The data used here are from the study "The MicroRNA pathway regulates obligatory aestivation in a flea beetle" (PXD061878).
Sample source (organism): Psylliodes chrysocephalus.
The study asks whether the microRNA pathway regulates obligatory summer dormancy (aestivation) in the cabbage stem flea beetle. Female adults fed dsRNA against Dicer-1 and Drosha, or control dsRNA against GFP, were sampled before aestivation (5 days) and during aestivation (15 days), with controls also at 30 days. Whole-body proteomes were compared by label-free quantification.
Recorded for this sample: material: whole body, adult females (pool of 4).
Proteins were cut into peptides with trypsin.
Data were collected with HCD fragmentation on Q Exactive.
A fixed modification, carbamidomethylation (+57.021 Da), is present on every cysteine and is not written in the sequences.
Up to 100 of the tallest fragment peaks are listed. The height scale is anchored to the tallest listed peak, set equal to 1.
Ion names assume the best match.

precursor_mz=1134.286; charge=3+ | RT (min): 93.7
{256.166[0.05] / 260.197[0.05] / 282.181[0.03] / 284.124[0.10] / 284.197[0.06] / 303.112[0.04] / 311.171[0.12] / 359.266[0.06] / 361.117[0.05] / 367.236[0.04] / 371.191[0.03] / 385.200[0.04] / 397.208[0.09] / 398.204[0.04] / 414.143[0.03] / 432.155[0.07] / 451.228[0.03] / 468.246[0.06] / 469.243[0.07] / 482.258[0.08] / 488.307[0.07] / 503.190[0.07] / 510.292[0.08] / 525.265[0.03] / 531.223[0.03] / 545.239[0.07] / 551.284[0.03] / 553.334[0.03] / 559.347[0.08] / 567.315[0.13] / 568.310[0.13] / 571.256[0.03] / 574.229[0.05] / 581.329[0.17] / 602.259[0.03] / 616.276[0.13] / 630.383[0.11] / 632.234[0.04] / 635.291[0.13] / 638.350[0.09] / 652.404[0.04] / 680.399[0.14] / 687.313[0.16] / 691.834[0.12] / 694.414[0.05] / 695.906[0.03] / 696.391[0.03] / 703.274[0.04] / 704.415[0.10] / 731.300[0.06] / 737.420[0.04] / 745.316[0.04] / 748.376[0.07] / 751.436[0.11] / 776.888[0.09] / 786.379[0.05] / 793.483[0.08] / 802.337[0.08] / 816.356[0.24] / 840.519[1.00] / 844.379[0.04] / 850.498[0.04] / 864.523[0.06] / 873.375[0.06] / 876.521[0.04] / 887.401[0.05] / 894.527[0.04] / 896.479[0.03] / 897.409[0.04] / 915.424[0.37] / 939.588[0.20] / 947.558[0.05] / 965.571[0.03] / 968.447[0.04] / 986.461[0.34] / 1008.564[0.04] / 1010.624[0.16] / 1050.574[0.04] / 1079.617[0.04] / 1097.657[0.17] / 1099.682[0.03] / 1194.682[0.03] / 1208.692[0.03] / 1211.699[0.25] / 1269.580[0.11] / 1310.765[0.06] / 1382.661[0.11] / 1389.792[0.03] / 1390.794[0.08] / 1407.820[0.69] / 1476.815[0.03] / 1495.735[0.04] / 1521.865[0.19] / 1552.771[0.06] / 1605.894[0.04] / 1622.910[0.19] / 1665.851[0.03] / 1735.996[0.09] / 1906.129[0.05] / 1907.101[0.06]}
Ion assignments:
260.197: y2 +LK
359.266: y3 +V
488.307: y4 +E
559.347: y5 +A
630.383: y6 +A
840.519: y8 +PI
939.588: y9 +V
1010.624: y10 +A
1097.657: y11 +S
1211.699: y12 +N
1310.765: y13 +V
1407.820: y14 +P
704.415: y14++
1521.865: y15 +N
1622.910: y16 +T
1735.996: y17 +I
256.166: b3 +ALA
545.239: b5 +EC
616.276: b6 +A
687.313: b7 +A
816.356: b8 +E
915.424: b9 +V
986.461: b10 +A
1269.580: b13 +PDA
1382.661: b14 +L
1495.735: b15 +I
1552.771: b16 +G
1665.851: b17 +I
1194.682: y12-NH3
1390.794: y14-NH3
695.906: y14-NH3++
1605.894: y16-NH3
897.409: b9-H2O
968.447: b10-H2O
282.181: int PIA
284.124: int APD
284.197: int LIG
303.112: int CAA
311.171: int NPV
361.117: int AEC
371.191: int AAEV
397.208: int EVAP
398.204: int PVNS
432.155: int AECA
469.243: int PVNSA
482.258: int PIAAE
510.292: int PDALI
567.315: int PDALIG
568.310: int PVNSAV
581.329: int PIAAEV
Hits: {"ALAECAAEVAPDALIGIITNPVNSAVPIAAEVLK": "99%"}
Modified residues: only the fixed ones; Elemental formula: C151H254N38O48S; Monoisotopic mass: 3399.8323 Da; Intensity explained: 72%; Cleavages seen: 26 of 33; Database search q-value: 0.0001; Protein match: Malate dehydrogenase, mitochondrial (PSYICH_LOCUS1346, A0A9P0CJV0); Protein's organism: Psylliodes chrysocephalus